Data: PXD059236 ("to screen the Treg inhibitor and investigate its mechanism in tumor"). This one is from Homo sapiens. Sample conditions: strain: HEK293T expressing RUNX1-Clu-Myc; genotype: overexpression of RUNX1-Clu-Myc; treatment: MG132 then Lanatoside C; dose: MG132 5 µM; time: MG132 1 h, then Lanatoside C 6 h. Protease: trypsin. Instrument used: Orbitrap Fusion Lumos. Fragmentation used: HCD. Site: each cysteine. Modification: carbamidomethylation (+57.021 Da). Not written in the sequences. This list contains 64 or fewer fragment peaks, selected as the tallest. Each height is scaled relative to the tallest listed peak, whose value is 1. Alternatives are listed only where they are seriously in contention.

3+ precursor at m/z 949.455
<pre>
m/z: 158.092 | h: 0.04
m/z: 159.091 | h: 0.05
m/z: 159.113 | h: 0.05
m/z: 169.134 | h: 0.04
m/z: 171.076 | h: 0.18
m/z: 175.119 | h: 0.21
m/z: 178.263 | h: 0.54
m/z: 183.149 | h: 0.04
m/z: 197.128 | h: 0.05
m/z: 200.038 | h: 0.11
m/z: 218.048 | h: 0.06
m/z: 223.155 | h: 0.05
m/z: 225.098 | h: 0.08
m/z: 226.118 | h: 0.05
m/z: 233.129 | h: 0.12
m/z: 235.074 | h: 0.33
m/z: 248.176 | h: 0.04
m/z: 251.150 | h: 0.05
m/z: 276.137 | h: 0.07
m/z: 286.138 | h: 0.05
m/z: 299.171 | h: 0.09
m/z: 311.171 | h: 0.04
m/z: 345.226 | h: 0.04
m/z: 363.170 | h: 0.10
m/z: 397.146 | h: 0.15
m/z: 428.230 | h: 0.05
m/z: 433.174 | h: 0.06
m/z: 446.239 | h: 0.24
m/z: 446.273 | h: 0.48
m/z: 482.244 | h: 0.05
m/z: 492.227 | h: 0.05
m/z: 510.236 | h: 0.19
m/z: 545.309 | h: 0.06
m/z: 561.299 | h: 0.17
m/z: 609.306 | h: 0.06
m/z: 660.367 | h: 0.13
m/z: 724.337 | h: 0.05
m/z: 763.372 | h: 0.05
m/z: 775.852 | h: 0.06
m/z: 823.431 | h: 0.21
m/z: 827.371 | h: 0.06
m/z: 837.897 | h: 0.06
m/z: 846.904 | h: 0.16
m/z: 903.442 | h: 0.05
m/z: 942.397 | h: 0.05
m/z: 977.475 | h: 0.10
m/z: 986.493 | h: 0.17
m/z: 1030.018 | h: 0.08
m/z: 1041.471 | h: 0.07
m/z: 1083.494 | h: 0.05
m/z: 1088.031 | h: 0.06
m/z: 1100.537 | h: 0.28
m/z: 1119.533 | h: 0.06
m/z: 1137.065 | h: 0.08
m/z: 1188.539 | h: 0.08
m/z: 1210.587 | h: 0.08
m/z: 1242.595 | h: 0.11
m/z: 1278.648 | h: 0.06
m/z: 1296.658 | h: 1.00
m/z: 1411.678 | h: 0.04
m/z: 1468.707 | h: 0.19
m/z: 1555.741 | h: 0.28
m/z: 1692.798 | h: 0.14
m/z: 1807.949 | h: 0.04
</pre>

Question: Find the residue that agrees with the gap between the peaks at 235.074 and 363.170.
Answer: Taking the difference yields 128.096, in agreement with lysine (K), residue mass 128.095.

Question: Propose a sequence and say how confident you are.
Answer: SM[Oxidation]KFVDGLM[Oxidation]IHSGDPVNYYVDTAVR
Assignment confidence: 99%
Other candidates: none

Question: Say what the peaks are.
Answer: 158.092 (y1-NH3) | 169.134 (int(PV-CO)) | 171.076 (b2-CH4SO) | 175.119 (y1) | 197.128 (int(PV)) | 223.155 (int(IH-CO)) | 225.098 (int(HS)) | 235.074 (b2) | 251.150 (int(IH)) | 276.137 (int(M[Oxidation]K)) | 286.138 (int(DGL)) | 299.171 (b3-CH4SO) | 311.171 (int(PVN)) | 345.226 (y3) | 363.170 (b3) | 397.146 (int(HSGD)) | 433.174 (int(DGLM[Oxidation])) | 446.239 (b4-CH4SO) | 446.273 (y4) | 482.244 (a4) | 492.227 (b4-H2O) | 510.236 (b4) | 545.309 (b5-CH4SO) | 561.299 (y5) | 609.306 (b5) | 660.367 (y6) | 724.337 (b6) | 775.852 (b14²⁺) | 823.431 (y7) | 837.897 (y15-H2O²⁺) | 846.904 (y15²⁺) | 903.442 (y16²⁺) | 977.475 (b9-CH4SO) | 986.493 (y8) | 1041.471 (b9) | 1100.537 (y9) | 1119.533 (y20²⁺) | 1242.595 (y22²⁺) | 1278.648 (y11-H2O) | 1296.658 (y11) | 1411.678 (y12) | 1468.707 (y13) | 1555.741 (y14) | 1692.798 (y15)